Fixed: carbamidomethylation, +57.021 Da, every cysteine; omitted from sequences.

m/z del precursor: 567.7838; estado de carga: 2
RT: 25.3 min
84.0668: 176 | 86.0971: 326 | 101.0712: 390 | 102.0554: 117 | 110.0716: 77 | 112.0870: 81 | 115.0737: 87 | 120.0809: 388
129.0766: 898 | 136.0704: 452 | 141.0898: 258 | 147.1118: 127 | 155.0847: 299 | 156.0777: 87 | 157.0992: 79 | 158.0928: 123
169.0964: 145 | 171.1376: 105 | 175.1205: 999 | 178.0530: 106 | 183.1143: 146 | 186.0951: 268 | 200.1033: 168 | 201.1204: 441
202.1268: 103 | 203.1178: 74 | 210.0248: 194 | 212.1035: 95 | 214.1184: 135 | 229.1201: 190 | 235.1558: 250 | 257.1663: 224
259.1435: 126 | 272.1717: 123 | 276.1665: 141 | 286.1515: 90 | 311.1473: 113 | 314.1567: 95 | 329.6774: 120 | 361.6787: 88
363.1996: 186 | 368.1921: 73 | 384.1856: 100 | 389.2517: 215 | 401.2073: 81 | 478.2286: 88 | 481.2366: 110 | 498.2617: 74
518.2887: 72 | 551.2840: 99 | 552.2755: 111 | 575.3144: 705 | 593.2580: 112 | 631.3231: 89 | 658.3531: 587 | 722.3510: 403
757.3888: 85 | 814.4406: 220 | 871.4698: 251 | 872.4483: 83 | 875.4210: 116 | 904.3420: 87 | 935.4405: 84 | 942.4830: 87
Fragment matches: 175.1205 y1 +R; 276.1665 y2 +T; 389.2517 y3 +L; 518.2887 y4 +E; 575.3144 y5 +G; 722.3510 y6 +M[Oxidation]; 361.6787 y6++; 200.1033 b3 +GAA; 158.0928 y1-NH3; 259.1435 y2-NH3; 658.3531 y6-CH4SO; 329.6774 y6-CH4SO++; 814.4406 y8-CH4SO; 871.4698 y9-CH4SO; 101.0712 a2; 214.1184 int(GGV); 86.0971 immonium L/I; 102.0554 immonium E; 112.0870 immonium R-NH3
Peptide candidates: {"GAAGGVM[Oxidation]GELTR": 0.99}
Chemical formula: C45H79N15O17S; Theoretical neutral mass: 1133.5499 Da; Precursor mass error: +2.8 ppm; Matched intensity: 42%; Bonds covered: 7 of 11; From protein: Syntaxin-binding protein 5-like (Stxbp5l, Q5DQR4); Protein's organism: Mus musculus; Neutral mass: 1133.553 Da; Stretches of unproven order: G1-A3, G4-V6

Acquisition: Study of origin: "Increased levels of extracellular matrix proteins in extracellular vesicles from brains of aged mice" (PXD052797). Taxonomy: Mus musculus. Experimental condition: strain: C57BL/6J; material: brain extracellular vesicles. The proteins had been digested by trypsin. Spectra from Q Exactive HF.